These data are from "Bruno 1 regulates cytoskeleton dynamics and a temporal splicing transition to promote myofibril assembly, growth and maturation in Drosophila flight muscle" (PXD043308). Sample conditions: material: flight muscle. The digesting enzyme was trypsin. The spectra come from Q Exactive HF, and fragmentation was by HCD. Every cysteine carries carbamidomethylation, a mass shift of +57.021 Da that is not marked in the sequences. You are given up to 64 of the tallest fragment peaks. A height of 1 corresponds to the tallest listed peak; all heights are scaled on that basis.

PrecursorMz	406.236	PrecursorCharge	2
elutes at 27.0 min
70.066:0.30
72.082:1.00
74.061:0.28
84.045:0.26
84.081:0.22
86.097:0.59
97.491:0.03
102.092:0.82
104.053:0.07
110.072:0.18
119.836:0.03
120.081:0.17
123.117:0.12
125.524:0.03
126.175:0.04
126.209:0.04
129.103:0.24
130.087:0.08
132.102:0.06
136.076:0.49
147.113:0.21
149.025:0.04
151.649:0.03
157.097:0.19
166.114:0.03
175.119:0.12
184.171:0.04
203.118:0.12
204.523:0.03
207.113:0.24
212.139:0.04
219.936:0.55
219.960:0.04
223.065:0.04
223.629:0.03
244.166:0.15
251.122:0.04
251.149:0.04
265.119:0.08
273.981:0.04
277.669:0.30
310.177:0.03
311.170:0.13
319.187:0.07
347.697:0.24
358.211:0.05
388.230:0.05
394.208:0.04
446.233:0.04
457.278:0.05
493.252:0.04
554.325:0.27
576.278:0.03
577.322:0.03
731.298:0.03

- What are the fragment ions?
  147.113: y1; 244.166: y2; 358.211: y3; 457.278: y4; 554.325: y5; 277.669: y5^2+; 157.097: b2; 130.087: y1-NH3; 319.187: y6-H2O^2+; 347.697: y7-H2O^2+; 129.103: a2; 311.170: internal PVN; 70.066: immonium P; 72.082: immonium V; 74.061: immonium T; 84.081: immonium K-NH3

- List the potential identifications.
  VGTPVNPK
Assignment confidence: 99%
Runners-up: -